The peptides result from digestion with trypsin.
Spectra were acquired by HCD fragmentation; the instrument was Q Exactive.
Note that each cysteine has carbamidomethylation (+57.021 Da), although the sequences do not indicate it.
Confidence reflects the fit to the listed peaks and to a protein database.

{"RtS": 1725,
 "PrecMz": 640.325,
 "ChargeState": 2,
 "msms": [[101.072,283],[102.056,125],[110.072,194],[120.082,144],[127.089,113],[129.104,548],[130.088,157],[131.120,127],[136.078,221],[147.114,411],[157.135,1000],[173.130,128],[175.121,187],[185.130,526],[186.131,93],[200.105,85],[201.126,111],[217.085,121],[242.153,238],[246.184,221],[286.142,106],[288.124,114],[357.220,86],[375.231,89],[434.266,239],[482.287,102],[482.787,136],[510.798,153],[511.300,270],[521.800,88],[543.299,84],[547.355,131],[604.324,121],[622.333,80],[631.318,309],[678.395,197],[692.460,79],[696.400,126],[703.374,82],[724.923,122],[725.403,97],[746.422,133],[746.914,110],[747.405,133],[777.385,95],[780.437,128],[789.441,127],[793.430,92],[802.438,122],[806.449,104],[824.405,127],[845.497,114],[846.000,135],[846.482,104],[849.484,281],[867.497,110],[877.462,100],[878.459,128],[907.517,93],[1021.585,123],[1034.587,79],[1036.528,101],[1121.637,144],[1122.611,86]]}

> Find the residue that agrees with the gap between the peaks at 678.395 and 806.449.
gap=128.054; residue=glutamine (Q); residue mass=128.059

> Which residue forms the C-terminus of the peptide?
Lysine (K)

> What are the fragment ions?
129.104 = y1-H2O, 147.114 = y1, 631.318 = parent-H2O++, 101.072 = a1, 434.266 = y4, 678.395 = y6, 130.088 = y1-NH3, 547.355 = y5, 789.441 = y7-NH3, 102.056 = immonium E, 806.449 = y7, 1036.528 = y9, 907.517 = y8

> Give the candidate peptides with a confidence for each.
QDETQMISSLK
Reliability: very strong